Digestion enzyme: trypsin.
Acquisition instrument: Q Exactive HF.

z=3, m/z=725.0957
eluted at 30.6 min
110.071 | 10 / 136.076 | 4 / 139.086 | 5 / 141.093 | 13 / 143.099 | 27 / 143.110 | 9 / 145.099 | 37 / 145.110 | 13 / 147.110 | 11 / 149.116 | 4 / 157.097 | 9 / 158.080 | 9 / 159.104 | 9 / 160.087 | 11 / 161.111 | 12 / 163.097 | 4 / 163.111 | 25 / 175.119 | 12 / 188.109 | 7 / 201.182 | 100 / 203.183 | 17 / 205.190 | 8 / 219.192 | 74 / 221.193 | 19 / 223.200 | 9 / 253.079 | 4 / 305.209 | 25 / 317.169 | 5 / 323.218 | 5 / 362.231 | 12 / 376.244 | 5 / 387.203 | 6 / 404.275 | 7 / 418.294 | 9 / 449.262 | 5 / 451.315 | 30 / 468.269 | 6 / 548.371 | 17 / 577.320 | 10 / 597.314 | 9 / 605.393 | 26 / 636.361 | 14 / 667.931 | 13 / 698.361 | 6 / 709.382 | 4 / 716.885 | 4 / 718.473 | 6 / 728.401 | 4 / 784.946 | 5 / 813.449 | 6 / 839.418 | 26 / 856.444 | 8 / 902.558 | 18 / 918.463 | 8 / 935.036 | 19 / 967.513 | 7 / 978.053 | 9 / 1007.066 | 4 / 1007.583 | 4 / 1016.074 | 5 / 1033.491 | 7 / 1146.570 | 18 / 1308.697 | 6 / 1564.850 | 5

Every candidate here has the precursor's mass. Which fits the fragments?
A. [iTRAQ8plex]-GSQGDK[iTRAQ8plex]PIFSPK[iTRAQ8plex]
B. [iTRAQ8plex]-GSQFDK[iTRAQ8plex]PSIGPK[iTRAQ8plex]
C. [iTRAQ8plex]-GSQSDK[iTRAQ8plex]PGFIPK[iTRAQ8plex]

[iTRAQ8plex]-GSQFDK[iTRAQ8plex]PSIGPK[iTRAQ8plex] (B). Matching the b and y ions to the spectrum gives 6 for A, 14 for B and 6 for C.

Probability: 99%
Peak annotations:
mz,ion
305.209,tag ion
362.231,b1
449.262,b2
451.315,y1
548.371,y2
577.320,b3
605.393,y3
636.361,b6^2+
667.931,y7^2+
718.473,y4
728.401,b8^2+
784.946,b9^2+
813.449,b10^2+
839.418,b5
902.558,y6